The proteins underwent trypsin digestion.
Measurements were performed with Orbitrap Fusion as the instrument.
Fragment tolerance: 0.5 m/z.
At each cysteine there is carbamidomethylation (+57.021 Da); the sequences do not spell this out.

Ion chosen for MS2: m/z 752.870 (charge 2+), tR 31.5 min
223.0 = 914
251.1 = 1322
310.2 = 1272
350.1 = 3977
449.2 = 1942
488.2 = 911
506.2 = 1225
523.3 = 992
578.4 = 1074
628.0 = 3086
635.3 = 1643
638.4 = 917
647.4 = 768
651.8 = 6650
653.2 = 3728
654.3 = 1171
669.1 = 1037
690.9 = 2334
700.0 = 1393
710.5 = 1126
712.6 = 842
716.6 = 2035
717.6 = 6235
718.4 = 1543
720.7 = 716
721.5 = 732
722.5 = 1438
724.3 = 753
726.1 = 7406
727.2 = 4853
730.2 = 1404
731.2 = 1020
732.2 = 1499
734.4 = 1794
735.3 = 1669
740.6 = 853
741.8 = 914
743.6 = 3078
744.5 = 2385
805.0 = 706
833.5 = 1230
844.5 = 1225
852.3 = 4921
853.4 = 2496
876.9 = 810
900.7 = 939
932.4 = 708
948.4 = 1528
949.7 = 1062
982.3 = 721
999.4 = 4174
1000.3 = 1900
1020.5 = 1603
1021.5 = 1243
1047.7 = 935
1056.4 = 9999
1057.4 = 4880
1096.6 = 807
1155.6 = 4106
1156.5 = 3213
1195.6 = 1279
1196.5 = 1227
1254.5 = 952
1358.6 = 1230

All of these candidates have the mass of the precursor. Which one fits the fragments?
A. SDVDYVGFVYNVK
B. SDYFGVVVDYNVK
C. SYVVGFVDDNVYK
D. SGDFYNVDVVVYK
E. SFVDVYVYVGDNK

C, that is, SYVVGFVDDNVYK. Matched b and y ion counts: 4 for A, 6 for B, 19 for C, 5 for D and 4 for E.

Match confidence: high, 99%
Fragment ions: 310.2 y(2); 523.3 y(4); 638.4 y(5); 852.3 y(7); 999.4 y(8); 1056.4 y(9); 1155.6 y(10); 578.4 y(10)^2; 1254.5 y(11); 628.0 y(11)^2; 251.1 b(2); 350.1 b(3); 449.2 b(4); 506.2 b(5); 653.2 b(6); 1096.6 b(10); 1195.6 b(11); 1358.6 b(12); 488.2 b(5)-18; 635.3 b(6)-18; 734.4 b(7)-18; 223.0 a(2); 724.3 a(7); 743.6 p-18^2; 654.3 b(6) 13C; 853.4 y(7) 13C; 1000.3 y(8) 13C; 1057.4 y(9) 13C; 1156.5 y(10) 13C